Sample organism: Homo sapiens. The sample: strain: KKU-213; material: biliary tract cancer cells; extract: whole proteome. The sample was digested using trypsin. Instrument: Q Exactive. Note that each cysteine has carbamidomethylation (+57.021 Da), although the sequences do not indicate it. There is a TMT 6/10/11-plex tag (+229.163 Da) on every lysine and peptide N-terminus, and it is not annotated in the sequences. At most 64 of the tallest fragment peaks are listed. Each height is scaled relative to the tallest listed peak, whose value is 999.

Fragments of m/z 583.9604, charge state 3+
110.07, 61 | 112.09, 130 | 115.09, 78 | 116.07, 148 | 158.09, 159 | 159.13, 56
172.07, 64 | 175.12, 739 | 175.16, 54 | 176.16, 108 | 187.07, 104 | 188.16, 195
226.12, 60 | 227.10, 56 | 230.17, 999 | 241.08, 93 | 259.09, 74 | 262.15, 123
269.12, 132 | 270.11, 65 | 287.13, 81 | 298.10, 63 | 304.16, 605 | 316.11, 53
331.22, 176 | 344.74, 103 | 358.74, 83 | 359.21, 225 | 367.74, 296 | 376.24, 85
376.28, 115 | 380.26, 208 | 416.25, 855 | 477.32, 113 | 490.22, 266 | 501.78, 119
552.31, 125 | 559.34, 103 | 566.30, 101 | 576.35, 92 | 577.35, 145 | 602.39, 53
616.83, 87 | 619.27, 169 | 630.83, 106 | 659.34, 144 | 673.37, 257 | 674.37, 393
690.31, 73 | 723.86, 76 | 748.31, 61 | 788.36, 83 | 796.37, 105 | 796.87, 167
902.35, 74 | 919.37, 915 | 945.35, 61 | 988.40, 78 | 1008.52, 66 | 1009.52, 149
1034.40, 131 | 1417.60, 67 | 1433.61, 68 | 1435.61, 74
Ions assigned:
R-NH3 immonium: 112.09
y1-NH3: 158.09
internal-GN: 172.07
y1: 175.12
internal-EG: 187.07
tag ion: 230.17
internal-EE-H2O: 241.08
internal-EE: 259.09
y2-NH3: 287.13
internal-EEG-H2O: 298.10
y2: 304.16
internal-EEG: 316.11
a1: 331.22
b2^2: 358.74
b1: 359.21
b3^2: 416.25
y4: 490.22
b5^2: 501.78
b6^2: 566.30
y5: 619.27
b7^2: 630.83
b8^2: 659.34
b9^2: 723.86
y6: 748.31
y8-NH3: 902.35
y8: 919.37
y9: 1034.40
Matches:
- EKN[Deamidated]GNEEGEER - 0.99
Theoretical neutral mass: 1748.8583 Da
Intensity explained: 61%
Backbone bonds with an ion: 9 of 10
Neutral mass: 1748.859 Da